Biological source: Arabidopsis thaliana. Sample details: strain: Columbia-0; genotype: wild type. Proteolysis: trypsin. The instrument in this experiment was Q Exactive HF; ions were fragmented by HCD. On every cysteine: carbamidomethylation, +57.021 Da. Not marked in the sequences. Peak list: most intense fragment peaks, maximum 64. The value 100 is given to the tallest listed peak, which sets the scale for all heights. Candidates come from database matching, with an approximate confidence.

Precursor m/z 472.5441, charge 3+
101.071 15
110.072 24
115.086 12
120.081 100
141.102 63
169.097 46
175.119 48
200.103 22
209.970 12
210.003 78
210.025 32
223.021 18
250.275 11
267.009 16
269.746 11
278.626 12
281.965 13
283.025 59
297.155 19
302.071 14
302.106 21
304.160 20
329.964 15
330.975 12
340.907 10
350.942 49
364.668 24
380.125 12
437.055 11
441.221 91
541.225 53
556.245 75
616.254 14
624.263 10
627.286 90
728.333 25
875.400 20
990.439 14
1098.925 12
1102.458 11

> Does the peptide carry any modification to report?
The answer is no.

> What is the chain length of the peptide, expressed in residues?
Peptide length = 12 residues.

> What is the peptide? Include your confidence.
PAQEDFTADHER, near certain, 99%

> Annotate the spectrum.
101.071 imm(Q); 110.072 imm(H); 120.081 imm(F); 141.102 a(2); 169.097 b(2); 175.119 y(1); 200.103 int AQ; 278.626 y(4)^2; 297.155 b(3); 304.160 y(2); 364.668 y(6)^2; 441.221 y(3); 541.225 b(5); 556.245 y(4); 624.263 y(10)^2; 627.286 y(5); 728.333 y(6); 875.400 y(7); 990.439 y(8); 1102.458 y(9)-17